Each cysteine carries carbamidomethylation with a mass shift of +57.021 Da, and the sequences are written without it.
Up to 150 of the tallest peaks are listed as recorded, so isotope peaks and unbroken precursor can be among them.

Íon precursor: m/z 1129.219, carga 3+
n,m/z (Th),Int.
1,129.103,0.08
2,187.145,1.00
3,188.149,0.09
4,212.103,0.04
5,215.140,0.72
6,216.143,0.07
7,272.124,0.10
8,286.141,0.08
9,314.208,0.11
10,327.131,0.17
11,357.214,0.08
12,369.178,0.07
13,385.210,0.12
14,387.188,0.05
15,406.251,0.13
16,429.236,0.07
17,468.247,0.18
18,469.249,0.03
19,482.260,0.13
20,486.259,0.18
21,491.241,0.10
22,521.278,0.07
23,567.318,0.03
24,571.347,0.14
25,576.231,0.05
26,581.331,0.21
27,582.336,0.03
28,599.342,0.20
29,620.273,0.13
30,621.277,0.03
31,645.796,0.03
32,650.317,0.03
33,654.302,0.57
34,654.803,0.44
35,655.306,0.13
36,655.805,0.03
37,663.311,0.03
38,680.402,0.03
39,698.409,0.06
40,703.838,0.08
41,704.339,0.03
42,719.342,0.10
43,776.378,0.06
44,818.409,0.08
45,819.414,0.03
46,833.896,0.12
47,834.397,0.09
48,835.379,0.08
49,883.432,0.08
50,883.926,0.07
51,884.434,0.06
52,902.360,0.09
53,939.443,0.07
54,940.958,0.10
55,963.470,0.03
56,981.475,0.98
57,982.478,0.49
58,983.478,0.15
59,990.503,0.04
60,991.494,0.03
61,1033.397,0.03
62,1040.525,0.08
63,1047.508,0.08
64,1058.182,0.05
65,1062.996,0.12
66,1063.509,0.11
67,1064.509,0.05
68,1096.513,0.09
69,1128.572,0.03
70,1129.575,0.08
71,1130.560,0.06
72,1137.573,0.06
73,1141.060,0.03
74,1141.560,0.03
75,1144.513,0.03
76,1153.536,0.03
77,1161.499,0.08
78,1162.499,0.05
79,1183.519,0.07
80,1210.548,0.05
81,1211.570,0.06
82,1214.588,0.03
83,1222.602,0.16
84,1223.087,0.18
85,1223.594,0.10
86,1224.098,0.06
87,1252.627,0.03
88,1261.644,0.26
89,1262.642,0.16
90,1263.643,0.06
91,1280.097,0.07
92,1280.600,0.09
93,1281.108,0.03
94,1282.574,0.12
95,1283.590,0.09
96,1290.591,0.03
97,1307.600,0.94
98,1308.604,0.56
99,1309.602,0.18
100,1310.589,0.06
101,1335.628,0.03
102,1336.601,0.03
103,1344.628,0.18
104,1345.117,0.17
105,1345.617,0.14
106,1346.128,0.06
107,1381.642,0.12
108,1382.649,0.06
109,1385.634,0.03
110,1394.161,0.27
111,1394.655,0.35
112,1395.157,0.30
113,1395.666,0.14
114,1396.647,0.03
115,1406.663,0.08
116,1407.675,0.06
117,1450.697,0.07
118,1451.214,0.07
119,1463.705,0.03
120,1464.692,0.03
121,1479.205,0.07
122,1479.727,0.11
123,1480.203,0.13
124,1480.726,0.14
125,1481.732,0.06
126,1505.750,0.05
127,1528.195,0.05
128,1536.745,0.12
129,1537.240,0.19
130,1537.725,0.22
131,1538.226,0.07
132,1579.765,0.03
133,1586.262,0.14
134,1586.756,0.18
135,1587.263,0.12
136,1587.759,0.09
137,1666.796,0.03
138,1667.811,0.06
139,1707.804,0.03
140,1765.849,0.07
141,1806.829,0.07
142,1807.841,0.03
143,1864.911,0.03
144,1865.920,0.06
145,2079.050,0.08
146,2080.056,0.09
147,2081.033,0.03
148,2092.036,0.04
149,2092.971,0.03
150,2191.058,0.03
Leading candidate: TIVN(deam)GIVEDYRPPFYDVVPNDPSFEDMKK
Conf.: very strong
Species: Homo sapiens
Neutral mass: 3384.635 Da
Order not shown by the fragments: T1-I2, P12-D16, P22-F24, M27-K29
Fragment assignments: 406.251 y3 +MKK, 521.278 y4 +D, 650.317 y5 +E, 981.475 y8 +PSF, 491.241 y8++, 1096.513 y9 +D, 1210.548 y10 +N, 1307.600 y11 +P, 654.302 y11++, 1406.663 y12 +V, 703.838 y12++, 1505.750 y13 +V, 1062.996 y18++, 1141.060 y19++ +R, 1222.602 y20++ +Y, 1280.097 y21++ +D, 1344.628 y22++ +E, 1394.161 y23++ +V, 1450.697 y24++ +I, 1479.205 y25++ +G, 1536.745 y26++ +N(deam), 1586.262 y27++ +V, 215.140 b2 +TI, 314.208 b3 +V, 429.236 b4 +N(deam), 486.259 b5 +G, 599.342 b6 +I, 698.409 b7 +V, 1261.644 b11, 940.958 b16++, 990.503 b17++ +V, 2079.050 b18 +V, 129.103 y1-H2O, 963.470 y8-H2O, 1290.591 y11-NH3, 645.796 y11-NH3++, 1335.628 y22-H2O++, 1385.634 y23-NH3++, 1528.195 y26-NH3++, 468.247 b5-H2O, 581.331 b6-H2O, 680.402 b7-H2O, 187.145 a2, 571.347 a6, 212.103 internal PN, 272.124 internal VN(deam)G, 286.141 internal N(deam)GI, 327.131 internal PND, 385.210 internal IVN(deam)G, 576.231 internal PSFED, 620.273 internal PPFYD, 719.342 internal PPFYDV, 188.149 a2 isotope, 216.143 b2 isotope, 469.249 b5-H2O isotope, 582.336 b6-H2O isotope, 621.277 internal PPFYD isotope, 654.803 y11++ isotope, 655.306 y11++ 2nd isotope, 655.805 y11++ 3rd isotope, 704.339 y12++ isotope, 982.478 y8 isotope, 983.478 y8 2nd isotope, 1141.560 y19++ isotope, 1262.642 b11 isotope, 1263.643 b11 2nd isotope, 1280.600 y21++ isotope, 1281.108 y21++ 2nd isotope, 1308.604 y11 isotope, 1309.602 y11 2nd isotope, 1394.655 y23++ isotope, 1395.157 y23++ 2nd isotope, 1395.666 y23++ 3rd isotope, 1407.675 y12 isotope, 1537.240 y26++ isotope, 1586.756 y27++ isotope, 1587.263 y27++ 2nd isotope, 1587.759 y27++ 3rd isotope, 2080.056 b18 isotope

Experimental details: This one is from Homo sapiens. Digestion: trypsin. The peptide ions were fragmented by HCD.